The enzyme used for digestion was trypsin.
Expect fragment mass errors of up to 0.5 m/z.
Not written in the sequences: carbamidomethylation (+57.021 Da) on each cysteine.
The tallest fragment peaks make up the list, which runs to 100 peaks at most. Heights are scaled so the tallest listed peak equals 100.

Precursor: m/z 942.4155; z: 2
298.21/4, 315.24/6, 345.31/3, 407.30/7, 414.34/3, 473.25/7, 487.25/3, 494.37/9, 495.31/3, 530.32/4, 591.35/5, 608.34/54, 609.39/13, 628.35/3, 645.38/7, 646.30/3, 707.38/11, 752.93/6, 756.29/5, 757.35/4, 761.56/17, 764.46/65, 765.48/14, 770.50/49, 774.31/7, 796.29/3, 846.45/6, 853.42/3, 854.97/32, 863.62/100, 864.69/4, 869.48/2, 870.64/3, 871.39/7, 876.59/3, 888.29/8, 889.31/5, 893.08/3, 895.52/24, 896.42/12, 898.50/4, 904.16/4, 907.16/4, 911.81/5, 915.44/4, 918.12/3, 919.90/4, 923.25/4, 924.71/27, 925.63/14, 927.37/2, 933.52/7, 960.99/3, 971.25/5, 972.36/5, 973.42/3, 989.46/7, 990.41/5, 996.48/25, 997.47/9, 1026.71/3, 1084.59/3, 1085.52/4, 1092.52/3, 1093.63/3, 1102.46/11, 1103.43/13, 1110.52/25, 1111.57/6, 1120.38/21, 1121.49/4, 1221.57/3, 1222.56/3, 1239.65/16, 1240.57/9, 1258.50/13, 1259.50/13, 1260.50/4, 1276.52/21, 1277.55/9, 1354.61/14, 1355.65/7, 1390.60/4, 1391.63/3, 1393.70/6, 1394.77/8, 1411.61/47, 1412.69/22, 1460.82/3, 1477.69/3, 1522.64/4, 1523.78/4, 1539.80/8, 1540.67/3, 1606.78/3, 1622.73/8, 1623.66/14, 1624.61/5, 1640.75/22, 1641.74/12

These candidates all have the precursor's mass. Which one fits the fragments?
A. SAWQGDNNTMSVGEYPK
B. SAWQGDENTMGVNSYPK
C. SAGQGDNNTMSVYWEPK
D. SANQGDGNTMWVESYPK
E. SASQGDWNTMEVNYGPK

It's B: SAWQGDENTMGVNSYPK.

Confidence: 0.99
Interpreted peaks: b3+ (345.31), y3+ (407.30), b4+ (473.25), y4+ (494.37), y4+ M+1 (495.31), b5+ (530.32), y5-NH3+ (591.35), y5+ (608.34), y5+ M+1 (609.39), b6-NH3+ (628.35), b6+ (645.38), b6+ M+1 (646.30), y6+ (707.38), b7-H2O+ (756.29), y14-H2O++ (761.56), y7+ (764.46), y7+ M+1 (765.48), y14++ (770.50), b7+ (774.31), y15++ (863.62), b8-NH3+ (871.39), b8+ (888.29), b8+ M+1 (889.31), y8+ (895.52), y8+ M+1 (896.42), p-H2O++ (933.52), b9+ (989.46), b9+ M+1 (990.41), y9+ (996.48), y9+ M+1 (997.47), b10-H2O+ (1102.46), b10-NH3+ (1103.43), y10+ (1110.52), y10+ M+1 (1111.57), b10+ (1120.38), b10+ M+1 (1121.49), y11-H2O+ (1221.57), y11-NH3+ (1222.56), y11+ (1239.65), y11+ M+1 (1240.57), b12-H2O+ (1258.50), b12-NH3+ (1259.50), b12-NH3+ M+1 (1260.50), b12+ (1276.52), b12+ M+1 (1277.55), y12+ (1354.61), y12+ M+1 (1355.65), b13+ (1390.60), b13+ M+1 (1391.63), y13-H2O+ (1393.70), y13+ (1411.61), y13+ M+1 (1412.69), b14+ (1477.69), y14-NH3+ (1522.64), y14-NH3+ M+1 (1523.78), y14+ (1539.80), y14+ M+1 (1540.67), b15-H2O+ (1622.73), b15-NH3+ (1623.66), b15-NH3+ M+1 (1624.61), b15+ (1640.75), b15+ M+1 (1641.74)